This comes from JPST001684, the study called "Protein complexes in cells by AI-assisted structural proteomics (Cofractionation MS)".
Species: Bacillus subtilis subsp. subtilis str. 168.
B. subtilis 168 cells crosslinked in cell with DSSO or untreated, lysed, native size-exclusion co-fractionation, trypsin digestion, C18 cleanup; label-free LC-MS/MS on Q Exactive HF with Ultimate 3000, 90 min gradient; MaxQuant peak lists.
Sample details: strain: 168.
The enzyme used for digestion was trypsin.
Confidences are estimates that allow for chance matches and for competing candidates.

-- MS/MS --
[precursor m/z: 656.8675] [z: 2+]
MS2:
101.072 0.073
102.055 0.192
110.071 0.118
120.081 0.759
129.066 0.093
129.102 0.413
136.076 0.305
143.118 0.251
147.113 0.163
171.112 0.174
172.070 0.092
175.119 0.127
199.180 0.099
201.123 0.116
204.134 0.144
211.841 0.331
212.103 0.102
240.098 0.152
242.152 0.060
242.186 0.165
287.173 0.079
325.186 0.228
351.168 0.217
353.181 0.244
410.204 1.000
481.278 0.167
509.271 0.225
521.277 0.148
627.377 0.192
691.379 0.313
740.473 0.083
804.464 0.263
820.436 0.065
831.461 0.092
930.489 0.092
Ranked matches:
1) (pyro)-QQIGVIGLAVM(ox)GK, 0.99
Mods: cyclisation to pyroglutamate on the N-terminus and oxidation on M11 | Chemical formula: C58H101N15O17S | Explained intensity: 60% | Source protein: 6-phosphogluconate dehydrogenase, NADP(+)-dependent, decarboxylating (gndA, P80859) | Residues: 4-16 | Organism: Bacillus subtilis | Measured neutral mass: 1311.720 Da | Order not fixed by the main ion series: Q1-Q2, G7-L8, A9-V10
Ions assigned: 147.113 = y1, 204.134 = y2, 351.168 = y3, 521.277 = y5, 691.379 = y7, 804.464 = y8, 240.098 = b2, 353.181 = b3, 410.204 = b4, 509.271 = b5, 129.102 = y1-18, 287.173 = y3-64, 212.103 = a2, 325.186 = a3, 481.278 = a5, 143.118 = internal IG-28, 171.112 = internal IG, 242.152 = internal QI, 101.072 = imm. Q